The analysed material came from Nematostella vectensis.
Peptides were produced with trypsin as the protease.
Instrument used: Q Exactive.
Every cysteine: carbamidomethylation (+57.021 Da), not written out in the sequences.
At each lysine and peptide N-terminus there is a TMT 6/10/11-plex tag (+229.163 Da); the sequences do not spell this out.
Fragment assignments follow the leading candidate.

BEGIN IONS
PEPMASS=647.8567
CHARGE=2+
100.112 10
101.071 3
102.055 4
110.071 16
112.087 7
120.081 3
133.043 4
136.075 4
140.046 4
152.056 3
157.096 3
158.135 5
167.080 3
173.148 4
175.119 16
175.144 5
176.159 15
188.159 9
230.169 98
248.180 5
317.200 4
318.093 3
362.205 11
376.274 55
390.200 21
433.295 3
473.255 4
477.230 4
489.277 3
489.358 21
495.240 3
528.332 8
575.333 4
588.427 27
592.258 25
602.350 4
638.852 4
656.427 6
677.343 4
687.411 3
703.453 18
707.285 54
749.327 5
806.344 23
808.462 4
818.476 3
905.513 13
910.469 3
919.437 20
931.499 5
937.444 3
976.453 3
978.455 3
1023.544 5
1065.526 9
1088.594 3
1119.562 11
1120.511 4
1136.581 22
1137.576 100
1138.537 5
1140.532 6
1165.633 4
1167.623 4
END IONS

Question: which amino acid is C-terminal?
K (lysine).

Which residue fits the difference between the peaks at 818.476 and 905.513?
That is a gap of 87.037, so it matches serine (S) (residue mass 87.032).

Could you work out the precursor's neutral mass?
Result 1293.699 Da; calc: (m/z − 1.00728) × 2.

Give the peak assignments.
376.27 y1
489.36 y2
588.43 y3
703.45 y4
818.48 y5
905.51 y6
390.20 b1
477.23 b2
592.26 b3
707.29 b4
919.44 b6
362.21 a1
638.85 prec-H2O(2+)
318.09 int(SDD)
133.04 imm. C(cam)
230.17 cleaved tag

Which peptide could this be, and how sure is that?
CSDDVIK
Conf.: 99%

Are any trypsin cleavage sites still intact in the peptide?
The peptide contains none.

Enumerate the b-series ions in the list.
b1, b2, b3, b4 and b6.

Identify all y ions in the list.
y1, y2, y3, y4, y5 and y6.

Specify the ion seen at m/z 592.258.
m/z 592.258 is due to b3, that is, the first 3 residues (CSD), charge 1+.